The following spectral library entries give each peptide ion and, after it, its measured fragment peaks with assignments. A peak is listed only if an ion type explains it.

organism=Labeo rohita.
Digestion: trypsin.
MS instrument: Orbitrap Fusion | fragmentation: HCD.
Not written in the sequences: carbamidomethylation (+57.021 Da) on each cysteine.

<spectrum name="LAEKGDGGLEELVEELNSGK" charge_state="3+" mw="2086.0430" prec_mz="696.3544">
<moz>102.054 129.101 147.111 185.125 204.132 291.163 314.171 550.265 647.329 728.353 776.372 875.439 970.477 1099.509</moz>
<RelativeIntensity>2853 4613 2099 1563 2013 1796 2438 1750 2695 1755 10000 5492 2370 4091</RelativeIntensity>
<annotation>"imm. E" "y1-H2O" "y1" "b2" "y2" "y3" "b3" "b11++" "y6" "b8" "y7" "y8" "b10" "b11"</annotation>
</spectrum>
Conf.: 0.99

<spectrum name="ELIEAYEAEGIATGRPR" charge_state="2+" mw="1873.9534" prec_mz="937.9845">
<moz>129.113 136.074 175.116 215.136 243.132 272.169 356.216 485.259 695.852 760.384 816.918 827.474 873.453 873.959 928.974 929.470 1139.587 1319.655</moz>
<RelativeIntensity>726 1926 1101 1605 4422 2496 1185 1246 2925 1221 1239 3129 1496 2188 6471 10000 1085 2318</RelativeIntensity>
<annotation>"imm. R" "imm. Y" "y1" "a2" "b2" "y2" "b3" "b4" "y13++" "y14++" "y15++" "y8" "y16++" "y16++ isotope" "p-H2O++" "p-NH3++" "y11-NH3" "y12"</annotation>
</spectrum>
Conf.: 0.99

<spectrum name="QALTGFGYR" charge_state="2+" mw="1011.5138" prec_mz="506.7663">
<moz>101.070 120.080 136.075 158.091 172.107 175.118 182.091 183.075 200.101 295.175 296.158 313.185 395.201 397.204 497.755 542.270 599.289 700.336 813.419 884.453</moz>
<RelativeIntensity>2690 2402 2169 838 2377 2318 4158 1170 2264 1187 1002 1155 2435 1190 7109 2437 8970 10000 8032 1768</RelativeIntensity>
<annotation>"a1" "imm. F" "imm. Y" "y1-NH3" "a2" "y1" "b2-H2O" "b2-NH3" "b2" "b3-H2O" "b3-NH3" "b3" "y3" "b4-NH3" "p-H2O++" "y4" "y5" "y6" "y7" "y8"</annotation>
</spectrum>
Conf.: 0.99

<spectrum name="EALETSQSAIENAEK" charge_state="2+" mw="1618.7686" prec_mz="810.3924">
<moz>101.070 102.054 129.101 130.085 147.112 157.132 173.091 183.075 185.127 201.085 215.138 216.098 243.133 258.142 276.154 296.158 314.169 344.180 347.190 415.213 425.201 443.214 444.208 461.232 526.250 544.254 572.268 589.290 590.274 701.340 703.357 757.364 774.391 801.376 828.364 861.425 972.456 989.479 1076.512 1159.549 1160.545 1177.555 1288.605 1289.574 1306.599 1419.687 1420.694</moz>
<RelativeIntensity>676 1185 2220 807 2035 835 2527 2117 852 8135 1182 838 4641 956 842 2469 3120 1070 1155 599 879 1569 731 4058 1169 753 878 2332 5234 1227 3005 619 3013 728 822 7671 1404 3745 7783 709 727 10000 1027 1151 5811 647 663</RelativeIntensity>
<annotation>"imm. Q" "a1" "y1-H2O" "y1-NH3" "y1" "int. AL-CO" "a2" "b2-H2O" "int. AL" "b2" "int. LE-CO" "int. SQ" "int. LE" "y2-H2O" "y2" "b3-H2O" "b3" "int. LET" "y3" "a4" "b4-H2O" "b4" "y4-NH3" "y4" "b5-H2O" "b5" "y5-H2O" "y11++" "y5" "y13-H2O++" "y6" "y7-NH3" "y7" "p-H2O++" "b8-H2O" "y8" "y9-NH3" "y9" "y10" "b11" "y11-NH3" "y11" "y12-H2O" "y12-NH3" "y12" "y13" "y13 isotope"</annotation>
</spectrum>
Conf.: 0.99